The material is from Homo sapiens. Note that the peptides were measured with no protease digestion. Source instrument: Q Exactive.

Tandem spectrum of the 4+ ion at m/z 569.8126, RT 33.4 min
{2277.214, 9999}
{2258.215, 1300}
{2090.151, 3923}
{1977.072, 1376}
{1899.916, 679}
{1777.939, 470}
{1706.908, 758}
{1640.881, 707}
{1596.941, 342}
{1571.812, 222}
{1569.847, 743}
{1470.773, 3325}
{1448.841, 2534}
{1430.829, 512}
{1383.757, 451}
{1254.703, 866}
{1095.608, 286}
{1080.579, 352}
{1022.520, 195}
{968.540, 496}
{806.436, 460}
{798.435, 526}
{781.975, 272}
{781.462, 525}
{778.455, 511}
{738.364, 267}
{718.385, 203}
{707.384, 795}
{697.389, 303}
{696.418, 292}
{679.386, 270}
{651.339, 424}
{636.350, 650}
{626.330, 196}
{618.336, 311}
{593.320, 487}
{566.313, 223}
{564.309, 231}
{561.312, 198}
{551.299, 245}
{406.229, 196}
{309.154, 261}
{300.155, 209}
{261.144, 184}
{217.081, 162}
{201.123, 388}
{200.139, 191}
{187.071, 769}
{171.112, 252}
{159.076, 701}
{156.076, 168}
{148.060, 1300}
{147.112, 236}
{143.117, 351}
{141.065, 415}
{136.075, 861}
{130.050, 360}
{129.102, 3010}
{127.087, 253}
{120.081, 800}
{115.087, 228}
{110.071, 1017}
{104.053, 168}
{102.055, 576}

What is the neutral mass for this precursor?
2275.221 Da, obtained as 4 × (m/z − 1.00728).

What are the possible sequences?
{"GELAKHAVSEGTKAVTKYTSAK": "99%"}

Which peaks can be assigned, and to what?
102.055 → imm. E
110.071 → imm. H
129.102 → y1-H2O
136.075 → imm. Y
143.117 → AV-CO internal
147.112 → y1
159.076 → a2
171.112 → AV internal
187.071 → b2
200.139 → y2-H2O
201.123 → y2-NH3
217.081 → SE internal
300.155 → b3
406.229 → y4
593.320 → y17^3
618.336 → b6-H2O
636.350 → b6
679.386 → a7
697.389 → y6
707.384 → b7
798.435 → y7
968.540 → y9
1022.520 → b10
1254.703 → y12
1383.757 → y13
1470.773 → y14
1569.847 → y15
1640.881 → y16
1777.939 → y17
1977.072 → y19
2090.151 → y20

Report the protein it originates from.
Histone H2B type 1-J (H2BC11, P06899), residues 105 to 126 (other genes whose proteins hold it: 2).